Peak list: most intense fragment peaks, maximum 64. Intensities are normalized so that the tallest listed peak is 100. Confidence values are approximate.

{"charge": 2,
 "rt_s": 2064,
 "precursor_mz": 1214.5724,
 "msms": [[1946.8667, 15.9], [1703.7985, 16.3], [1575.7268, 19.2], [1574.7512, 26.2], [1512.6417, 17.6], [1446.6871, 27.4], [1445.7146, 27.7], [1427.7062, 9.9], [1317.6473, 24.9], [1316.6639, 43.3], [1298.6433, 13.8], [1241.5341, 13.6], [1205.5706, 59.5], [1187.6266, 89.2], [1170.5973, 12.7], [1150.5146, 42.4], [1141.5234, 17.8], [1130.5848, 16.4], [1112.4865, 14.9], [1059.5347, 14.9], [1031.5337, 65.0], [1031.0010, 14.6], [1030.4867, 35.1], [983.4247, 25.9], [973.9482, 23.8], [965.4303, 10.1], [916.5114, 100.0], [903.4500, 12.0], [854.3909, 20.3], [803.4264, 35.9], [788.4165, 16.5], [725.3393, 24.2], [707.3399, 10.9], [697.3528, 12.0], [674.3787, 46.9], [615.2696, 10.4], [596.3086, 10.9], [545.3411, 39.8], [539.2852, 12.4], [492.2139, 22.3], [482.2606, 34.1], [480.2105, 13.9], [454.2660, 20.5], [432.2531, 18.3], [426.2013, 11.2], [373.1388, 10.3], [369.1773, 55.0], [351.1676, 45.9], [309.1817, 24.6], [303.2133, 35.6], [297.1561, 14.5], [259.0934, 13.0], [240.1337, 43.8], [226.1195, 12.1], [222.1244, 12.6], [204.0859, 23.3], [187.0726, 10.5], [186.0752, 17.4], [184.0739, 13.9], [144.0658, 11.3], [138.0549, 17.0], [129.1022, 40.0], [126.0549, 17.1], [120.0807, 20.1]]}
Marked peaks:
303.2133,y2 +RK
432.2531,y3 +E
545.3411,y4 +L
674.3787,y5 +E
803.4264,y6 +E
916.5114,y7 +L
1031.5337,y8 +D
1130.5848,y9 +V
1187.6266,y10 +G
1316.6639,y11 +E
1445.7146,y12 +E
1574.7512,y13 +E
1703.7985,y14 +E
1946.8667,y17 +GGE
973.9482,y17 2+
1030.4867,y18 2+ +L
240.1337,b2 +[Gln->pyro-Glu]-QK
369.1773,b3 +E
482.2606,b4 +L
539.2852,b5 +G
596.3086,b6 +G
725.3393,b7 +E
854.3909,b8 +E
983.4247,b9 +E
1112.4865,b10 +E
1241.5341,b11 +E
1512.6417,b14 +GVD
1141.5234,b20 2+
129.1022,y1-H2O
1170.5973,y10-NH3
1298.6433,y11-H2O
1427.7062,y12-H2O
222.1244,b2-H2O
351.1676,b3-H2O
707.3399,b7-H2O
965.4303,b9-H2O
454.2660,a4
697.3528,a7
1205.5706,parent-H2O 2+
187.0726,GE internal
259.0934,EE internal
ID: [Gln->pyro-Glu]-QKELGGEEEEEGVDLEELERK (near certain, 99%)
PTMs: cyclisation to pyroglutamate on the N-terminus
Elemental formula: C101H162N26O43
Precursor mass error: +0.6 ppm
Explained intensity: 74%
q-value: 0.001
Observed mass: 2427.130 Da

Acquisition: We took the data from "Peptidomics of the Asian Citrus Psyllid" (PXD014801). Organism: Diaphorina citri. The peptides were analyzed without enzymatic digestion. Acquisition was done on Orbitrap Fusion Lumos.